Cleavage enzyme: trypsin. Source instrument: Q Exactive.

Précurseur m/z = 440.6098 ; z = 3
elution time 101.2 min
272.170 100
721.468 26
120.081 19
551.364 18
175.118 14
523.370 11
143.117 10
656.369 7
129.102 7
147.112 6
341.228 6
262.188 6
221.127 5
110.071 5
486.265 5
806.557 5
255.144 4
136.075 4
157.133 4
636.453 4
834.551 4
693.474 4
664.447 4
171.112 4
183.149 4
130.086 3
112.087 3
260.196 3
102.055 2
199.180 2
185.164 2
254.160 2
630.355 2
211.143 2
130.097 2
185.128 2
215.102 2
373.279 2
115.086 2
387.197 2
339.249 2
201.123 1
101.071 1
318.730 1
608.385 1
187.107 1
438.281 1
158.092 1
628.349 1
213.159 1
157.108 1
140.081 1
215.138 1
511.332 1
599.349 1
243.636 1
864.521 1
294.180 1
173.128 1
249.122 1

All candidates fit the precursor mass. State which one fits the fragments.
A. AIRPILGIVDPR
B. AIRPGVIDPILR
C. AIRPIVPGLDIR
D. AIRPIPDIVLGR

Final answer: A, AIRPILGIVDPR.

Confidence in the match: 0.99
Assignments: y2 272.17, b7 721.47, b5 551.36, y1 175.12, a5 523.37, int. LG-28 143.12, y6 656.37, b3 341.23, y4 486.27, a8 806.56, y2-17 255.14, a2 157.13, a6 636.45, b8 834.55, a7 693.47, b6 664.45, int. LG 171.11, int. PI-28 183.15, imm(R-17) 112.09, int. IV-28 185.16, y2-18 254.16, int. PI 211.14, b2 185.13, int. VD 215.10, y3 387.20, int. VD-28 187.11, b4 438.28, y1-17 158.09, int. IV 213.16, y1-18 157.11, y5 599.35, y4(2+) 243.64, y8-18 864.52